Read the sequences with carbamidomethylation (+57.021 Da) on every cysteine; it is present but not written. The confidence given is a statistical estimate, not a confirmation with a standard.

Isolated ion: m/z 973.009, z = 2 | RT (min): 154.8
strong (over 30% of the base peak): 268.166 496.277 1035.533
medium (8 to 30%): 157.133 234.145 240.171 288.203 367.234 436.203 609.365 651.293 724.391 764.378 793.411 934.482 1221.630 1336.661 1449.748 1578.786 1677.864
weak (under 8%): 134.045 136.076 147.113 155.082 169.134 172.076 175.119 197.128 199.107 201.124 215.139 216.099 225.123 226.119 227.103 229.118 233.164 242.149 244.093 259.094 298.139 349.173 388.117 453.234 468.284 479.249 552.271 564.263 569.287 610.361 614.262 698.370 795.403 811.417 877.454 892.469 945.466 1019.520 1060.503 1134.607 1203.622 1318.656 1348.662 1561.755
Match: [Delta:H(2)C(2)]-LQVELDSVTGLLSQSDSK
Posterior probability: 80%
Assigned peaks:
mz,ion
147.113,y1 +K
234.145,y2 +S
349.173,y3 +D
436.203,y4 +S
564.263,y5 +Q
651.293,y6 +S
764.378,y7 +L
877.454,y8 +L
934.482,y9 +G
1035.533,y10 +T
1134.607,y11 +V
1221.630,y12 +S
1336.661,y13 +D
1449.748,y14 +L
1578.786,y15 +E
1677.864,y16 +V
268.166,b2 +[Delta:H(2)C(2)]-LQ
367.234,b3 +V
496.277,b4 +E
609.365,b5 +L
724.391,b6 +D
811.417,b7 +S
1203.622,y12-H2O
1318.656,y13-H2O
1561.755,y15-NH3
479.249,b4-NH3
793.411,b7-H2O
892.469,b8-H2O
240.171,a2
468.284,a4
201.124,internal VT
216.099,internal SQ
229.118,internal VE

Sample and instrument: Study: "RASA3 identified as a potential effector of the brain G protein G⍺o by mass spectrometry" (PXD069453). Biological source: Mus musculus. Sample conditions: material: whole brain lysate immunoprecipitate; treatment: anti-Gαo IP, GDP; dose: 100 µM nucleotide; extract: gel plug in-gel tryptic digest. Digestion enzyme: trypsin. The spectra were recorded on Q Exactive Plus.